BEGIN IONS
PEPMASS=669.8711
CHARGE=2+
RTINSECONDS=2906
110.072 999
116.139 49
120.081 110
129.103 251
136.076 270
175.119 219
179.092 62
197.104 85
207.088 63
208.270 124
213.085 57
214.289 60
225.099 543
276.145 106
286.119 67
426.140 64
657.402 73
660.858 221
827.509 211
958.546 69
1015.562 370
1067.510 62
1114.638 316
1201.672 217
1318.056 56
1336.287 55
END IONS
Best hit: HSVGMAVLGQLAR (prob. 99%)
Modified residues: none
Intensity explained: 71%
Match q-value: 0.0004
From protein: Peptidyl-tRNA hydrolase (PTRH1, Q86Y79)
Location: 46-58
Taxon: Homo sapiens
Precursor neutral mass: 1337.728 Da
Order taken from the database: A6-V7, L8-A12
Peak assignments: 175.119 y1 | 657.402 y6 | 827.509 y8 | 958.546 y9 | 1015.562 y10 | 1114.638 y11 | 1201.672 y12 | 225.099 b2 | 207.088 b2-H2O | 197.104 a2 | 660.858 prec-H2O++ | 110.072 imm. H

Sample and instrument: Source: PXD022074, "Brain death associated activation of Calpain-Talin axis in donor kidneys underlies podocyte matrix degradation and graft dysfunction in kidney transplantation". The sample was taken from Homo sapiens. Sample details: run type: fraction series; material: kidney cortex biopsy, pooled; fraction: gel slice 20. Enzymatic digestion was performed using trypsin. Instrument used: Q Exactive HF.